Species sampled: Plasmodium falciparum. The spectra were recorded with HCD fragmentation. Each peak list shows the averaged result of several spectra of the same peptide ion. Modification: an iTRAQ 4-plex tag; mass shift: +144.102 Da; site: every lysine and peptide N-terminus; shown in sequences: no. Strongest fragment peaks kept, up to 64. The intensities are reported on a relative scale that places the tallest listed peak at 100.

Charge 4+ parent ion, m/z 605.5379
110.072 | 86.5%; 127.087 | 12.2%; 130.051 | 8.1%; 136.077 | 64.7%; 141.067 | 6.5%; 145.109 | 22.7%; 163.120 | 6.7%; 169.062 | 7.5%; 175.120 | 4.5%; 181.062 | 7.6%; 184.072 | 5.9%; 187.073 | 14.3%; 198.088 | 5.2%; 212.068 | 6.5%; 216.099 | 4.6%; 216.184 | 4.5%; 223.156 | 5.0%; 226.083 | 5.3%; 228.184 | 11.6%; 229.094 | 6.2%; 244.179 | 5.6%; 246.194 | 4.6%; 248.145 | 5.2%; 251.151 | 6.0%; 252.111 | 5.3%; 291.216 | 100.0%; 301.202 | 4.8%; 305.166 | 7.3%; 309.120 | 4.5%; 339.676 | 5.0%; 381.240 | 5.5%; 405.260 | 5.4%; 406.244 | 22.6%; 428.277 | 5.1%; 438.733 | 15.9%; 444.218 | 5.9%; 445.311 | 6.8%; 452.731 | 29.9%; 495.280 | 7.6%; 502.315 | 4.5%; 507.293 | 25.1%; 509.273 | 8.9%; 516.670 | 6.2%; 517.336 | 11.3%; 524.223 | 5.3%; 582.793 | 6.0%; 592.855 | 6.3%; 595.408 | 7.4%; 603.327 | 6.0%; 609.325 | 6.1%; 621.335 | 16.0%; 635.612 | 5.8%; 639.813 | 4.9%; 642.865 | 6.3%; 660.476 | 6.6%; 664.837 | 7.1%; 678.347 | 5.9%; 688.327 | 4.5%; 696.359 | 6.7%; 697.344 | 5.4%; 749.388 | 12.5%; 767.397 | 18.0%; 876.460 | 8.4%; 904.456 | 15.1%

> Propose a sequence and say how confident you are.
VHNNSAHIM(ox)NNENYNTDK (almost certain, 99%)

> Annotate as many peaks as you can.
110.072: Imm-H, 136.077: Imm-Y, 145.109: whole tag, 198.088: NT-H2O internal, 216.099: NT internal, 216.184: a1, 223.156: HI-CO internal, 229.094: NN internal, 244.179: b1, 248.145: b3++, 251.151: HI internal, 252.111: HN internal, 291.216: y1, 305.166: b4++, 339.676: b5-H2O++, 381.240: b2, 406.244: y2, 444.218: b7-NH3++, 452.731: b7++, 495.280: b3, 507.293: y3, 509.273: b8++, 582.793: b9++, 603.327: y4-H2O, 609.325: b4, 621.335: y4, 639.813: b10++, 678.347: b5-H2O, 688.327: b11-NH3++, 696.359: b5, 749.388: b6-H2O, 767.397: b6, 876.460: a7, 904.456: b7

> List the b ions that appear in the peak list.
b1, b2, b3, b4, b5, b6, b7, b8, b9 and b10.

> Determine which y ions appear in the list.
y1, y2, y3 and y4.